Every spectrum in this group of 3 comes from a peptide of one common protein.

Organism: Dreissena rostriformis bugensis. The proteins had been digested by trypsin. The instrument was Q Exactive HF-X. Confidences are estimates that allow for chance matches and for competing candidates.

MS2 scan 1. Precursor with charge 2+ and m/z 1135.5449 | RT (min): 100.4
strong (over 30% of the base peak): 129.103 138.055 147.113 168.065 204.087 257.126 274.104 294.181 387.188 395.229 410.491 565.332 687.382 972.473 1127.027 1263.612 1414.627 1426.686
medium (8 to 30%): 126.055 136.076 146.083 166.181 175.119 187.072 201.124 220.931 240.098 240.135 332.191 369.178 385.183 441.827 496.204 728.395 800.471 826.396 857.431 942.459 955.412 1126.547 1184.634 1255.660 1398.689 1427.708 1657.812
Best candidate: LSGELNTEYKYDEYGLTFK (prob. 99%)
Interpreted peaks: {"147.113": "y1", "294.181": "y2", "395.229": "y3", "565.332": "y5", "728.395": "y6", "857.431": "y7", "972.473": "y8", "1263.612": "y10", "1426.686": "y11", "942.459": "y15^2", "201.124": "b2", "387.188": "b4", "129.103": "y1-H2O", "240.135": "b3-H2O", "369.178": "b4-H2O", "826.396": "b8-H2O", "1126.547": "p-H2O^2", "1127.027": "p-NH3^2", "187.072": "GE internal", "274.104": "SGE internal", "136.076": "immonium Y"}

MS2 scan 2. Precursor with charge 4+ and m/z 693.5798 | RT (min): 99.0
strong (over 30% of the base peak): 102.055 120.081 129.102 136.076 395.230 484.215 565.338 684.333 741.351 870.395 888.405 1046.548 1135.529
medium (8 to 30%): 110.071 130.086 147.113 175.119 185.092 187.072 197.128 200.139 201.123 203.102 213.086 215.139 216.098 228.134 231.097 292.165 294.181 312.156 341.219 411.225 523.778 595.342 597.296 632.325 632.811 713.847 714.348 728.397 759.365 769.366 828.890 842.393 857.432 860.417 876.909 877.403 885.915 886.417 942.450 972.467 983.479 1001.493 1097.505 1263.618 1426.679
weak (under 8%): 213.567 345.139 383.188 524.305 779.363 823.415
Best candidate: ETDRLSGELNTEYKYDEYGLTFK (prob. 99%)
Interpreted peaks: {"147.113": "y1", "294.181": "y2", "395.230": "y3", "565.338": "y5", "728.397": "y6", "857.432": "y7", "972.467": "y8", "1135.529": "y9", "1263.618": "y10", "632.325": "y10^2", "1426.679": "y11", "713.847": "y11^2", "828.890": "y13^2", "885.915": "y14^2", "942.450": "y15^2", "231.097": "b2", "759.365": "b7", "888.405": "b8", "1001.493": "b9", "129.102": "y1-H2O", "130.086": "y1-NH3", "769.366": "y12-H2O^2", "876.909": "y14-H2O^2", "877.403": "y14-NH3^2", "213.086": "b2-H2O", "484.215": "b4-H2O", "597.296": "b5-H2O", "684.333": "b6-H2O", "741.351": "b7-H2O", "870.395": "b8-H2O", "983.479": "b9-H2O", "1097.505": "b10-H2O", "102.055": "a1", "203.102": "a2", "187.072": "GE internal", "197.128": "LT-H2O internal", "200.139": "LN-CO internal", "201.123": "LS internal", "215.139": "LT internal", "216.098": "NT internal", "228.134": "LN internal", "292.165": "YK internal", "345.139": "NTE internal", "120.081": "immonium F", "136.076": "immonium Y", "714.348": "y11^2+i", "886.417": "y14^2+i"}

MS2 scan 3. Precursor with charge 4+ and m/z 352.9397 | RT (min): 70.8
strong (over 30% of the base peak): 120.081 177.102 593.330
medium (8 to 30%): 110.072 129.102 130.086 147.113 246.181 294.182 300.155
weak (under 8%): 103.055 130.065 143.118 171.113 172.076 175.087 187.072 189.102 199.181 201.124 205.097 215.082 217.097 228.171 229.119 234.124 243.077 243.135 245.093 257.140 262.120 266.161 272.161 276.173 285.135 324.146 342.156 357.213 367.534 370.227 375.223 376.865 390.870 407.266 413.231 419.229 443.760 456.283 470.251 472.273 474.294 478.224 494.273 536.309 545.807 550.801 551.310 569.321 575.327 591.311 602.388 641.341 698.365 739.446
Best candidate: GFNFGFHKVEVK (prob. 99%)
Interpreted peaks: {"147.113": "y1", "246.181": "y2", "375.223": "y3", "474.294": "y4", "602.388": "y5", "739.446": "y6", "370.227": "y6^2", "443.760": "y7^2", "472.273": "y8^2", "545.807": "y9^2", "205.097": "b2", "129.102": "y1-H2O", "130.086": "y1-NH3", "228.171": "y2-H2O", "357.213": "y3-H2O", "456.283": "y4-H2O", "177.102": "a2", "470.251": "p^3", "201.124": "VE-CO internal", "229.119": "VE internal", "234.124": "FN-CO internal", "257.140": "FH-CO internal", "262.120": "FN internal", "266.161": "HK internal", "285.135": "FH internal", "342.156": "GFH internal", "413.231": "FHK internal", "494.273": "HKVE internal", "110.072": "immonium H", "120.081": "immonium F"}

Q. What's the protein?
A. Voltage-dependent anion-selective channel protein 2 (DPMN_181893, A0A9D4DEK2, Dreissena polymorpha).

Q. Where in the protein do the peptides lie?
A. GFNFGFHKVEVK (20-31), ETDRLSGELNTEYKYDEYGLTFK (49-71), LSGELNTEYKYDEYGLTFK (53-71).

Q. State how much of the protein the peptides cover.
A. Of 280 residues, they cover 35 (12%).